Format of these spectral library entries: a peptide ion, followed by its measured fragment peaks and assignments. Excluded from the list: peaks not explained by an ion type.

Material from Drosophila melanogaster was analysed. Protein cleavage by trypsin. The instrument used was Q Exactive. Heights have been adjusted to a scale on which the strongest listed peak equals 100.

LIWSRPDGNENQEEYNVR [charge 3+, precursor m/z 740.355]
101.0713=3 [immonium Q]
102.0554=3 [immonium E]
136.0755=13 [immonium Y]
159.0919=20 [immonium W]
175.1188=14 [y1]
199.1803=75 [a2]
227.1748=16 [b2]
388.2286=9 [y3]
551.2920=15 [y4]
680.3323=24 [y5]
809.3758=39 [y6]
903.8998=13 [y15^2+]
937.4305=8 [y7]
996.9446=100 [y16^2+]
1053.4739=5 [y17^2+]
1974.8468=15 [y16-H2O]
1975.8499=69 [y16-NH3]
Probability: 0.99

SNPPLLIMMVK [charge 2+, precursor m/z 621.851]
104.0527=5 [immonium M]
129.1021=18 [y1-H2O]
130.0863=14 [y1-NH3]
147.1125=26 [y1]
183.1491=13 [PL-CO internal]
185.0555=10 [b2-NH3]
199.1801=3 [LL-CO internal]
202.0820=32 [b2]
211.1422=9 [PL internal]
227.1756=3 [LL internal]
246.1805=7 [y2]
282.1079=3 [b3-NH3]
308.1960=7 [PPL internal]
324.2277=3 [PLL internal]
358.2114=3 [LIM internal]
377.2201=4 [y3]
421.2810=9 [PPLL internal]
437.3120=3 [PLLI internal]
508.2602=13 [y4]
521.3114=83 [y9^2+]
534.3616=10 [PPLLI internal]
568.3475=3 [PLLIM internal]
665.4045=16 [PPLLIM internal]
699.3887=10 [PLLIMM internal]
734.4221=16 [y6]
847.5104=14 [y7]
944.5660=100 [y8]
1041.6145=30 [y9]
Probability: 0.99